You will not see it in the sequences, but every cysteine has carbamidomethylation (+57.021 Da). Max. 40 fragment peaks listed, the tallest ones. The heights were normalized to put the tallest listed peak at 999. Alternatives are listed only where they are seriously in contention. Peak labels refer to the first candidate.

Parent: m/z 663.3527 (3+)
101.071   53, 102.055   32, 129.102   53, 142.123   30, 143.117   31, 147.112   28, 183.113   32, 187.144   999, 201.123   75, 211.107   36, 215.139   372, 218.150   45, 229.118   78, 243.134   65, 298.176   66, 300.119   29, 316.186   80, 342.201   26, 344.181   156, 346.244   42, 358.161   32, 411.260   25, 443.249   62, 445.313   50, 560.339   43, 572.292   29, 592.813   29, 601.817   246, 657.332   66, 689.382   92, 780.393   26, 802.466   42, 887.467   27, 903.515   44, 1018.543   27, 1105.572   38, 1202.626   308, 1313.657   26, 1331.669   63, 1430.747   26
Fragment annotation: y1 = 147.112, y2 = 218.150, y3 = 346.244, y4 = 445.313, y5 = 560.339, y6 = 689.382, y7 = 802.466, y8 = 903.515, y9 = 1018.543, y10 = 1105.572, y11 = 1202.626, y11^2+ = 601.817, y12 = 1331.669, y13 = 1430.747, y14^2+ = 780.393, b2 = 215.139, b3 = 316.186, y1-H2O = 129.102, y2-NH3 = 201.123, y11-H2O^2+ = 592.813, y12-H2O = 1313.657, y12-H2O^2+ = 657.332, b3-H2O = 298.176, b4-H2O = 411.260, a2 = 187.144, internal EV-H2O = 211.107, internal EV = 229.118, internal LE = 243.134, internal PSD = 300.119, internal LEV = 342.201, internal TLE = 344.181, internal EVE = 358.161, internal TLEV = 443.249, immonium E = 102.055
Matches:
1) TITLEVEPSDTIEN[Deamidated]VKAK (confident, 99%)
Mods: deamidation on N14 | Monoisotopic mass: 1987.0361 Da | Cleavages seen: 16 of 17 | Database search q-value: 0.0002 | Order not shown by the fragments: T1-I2

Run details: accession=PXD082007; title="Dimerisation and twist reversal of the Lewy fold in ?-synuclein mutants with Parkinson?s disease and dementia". The sample analysed here came from Homo sapiens. The sample: material: brain; extract: sarkosyl-insoluble fraction; clinical group: Parkinson's disease; method: label-free LC-MS/MS, Q Exactive Plus. Protein cleavage by trypsin. Which fragmentation method? HCD.